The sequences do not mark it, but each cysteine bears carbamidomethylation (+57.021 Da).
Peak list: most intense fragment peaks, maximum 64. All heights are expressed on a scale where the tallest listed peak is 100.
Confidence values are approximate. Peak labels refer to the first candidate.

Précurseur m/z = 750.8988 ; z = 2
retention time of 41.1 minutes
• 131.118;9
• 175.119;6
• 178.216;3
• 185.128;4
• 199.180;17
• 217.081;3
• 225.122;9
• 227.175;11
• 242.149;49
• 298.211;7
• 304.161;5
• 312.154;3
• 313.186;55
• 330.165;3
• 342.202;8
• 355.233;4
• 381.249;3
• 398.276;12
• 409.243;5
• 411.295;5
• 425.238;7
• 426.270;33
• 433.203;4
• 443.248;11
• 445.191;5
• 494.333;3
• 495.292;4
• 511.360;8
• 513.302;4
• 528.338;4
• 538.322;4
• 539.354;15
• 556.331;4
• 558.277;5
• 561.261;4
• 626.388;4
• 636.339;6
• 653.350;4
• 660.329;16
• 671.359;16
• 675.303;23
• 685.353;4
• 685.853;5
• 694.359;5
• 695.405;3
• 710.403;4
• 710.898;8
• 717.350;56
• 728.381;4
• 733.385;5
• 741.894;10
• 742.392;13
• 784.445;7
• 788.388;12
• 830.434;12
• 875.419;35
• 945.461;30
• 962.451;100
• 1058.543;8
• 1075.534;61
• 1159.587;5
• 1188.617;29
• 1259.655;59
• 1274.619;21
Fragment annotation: 175.12 y1 +R | 304.16 y2 +E | 433.20 y3 +E | 561.26 y4 +Q | 675.30 y5 +N | 788.39 y6 +L | 875.42 y7 +S | 962.45 y8 +S | 1075.53 y9 +L | 1188.62 y10 +L | 1259.66 y11 +A | 694.36 y12^2+ +Q | 242.15 b2 +LQ | 313.19 b3 +A | 426.27 b4 +L | 539.35 b5 +L | 626.39 b6 +S | 685.35 y12-H2O^2+ | 685.85 y12-NH3^2+ | 225.12 b2-NH3 | 409.24 b4-NH3 | 695.41 b7-H2O | 398.28 a4 | 511.36 a5 | 741.89 prec-H2O^2+ | 742.39 prec-NH3^2+ | 185.13 AL internal | 199.18 LL-CO internal | 227.18 LL internal | 298.21 ALL internal
Proposed sequence: LQALLSSLNQEER - probable
Modified residues: none
Formula: C63H109N19O23
Calculated monoisotopic mass: 1499.7944 Da
Precursor mass error: -7.5 ppm
Intensity explained: 67%
Residues whose order the peaks leave open: none

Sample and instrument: Sample conditions: run type: standard. Fragmentation technique: HCD. The peptides are synthetic standards.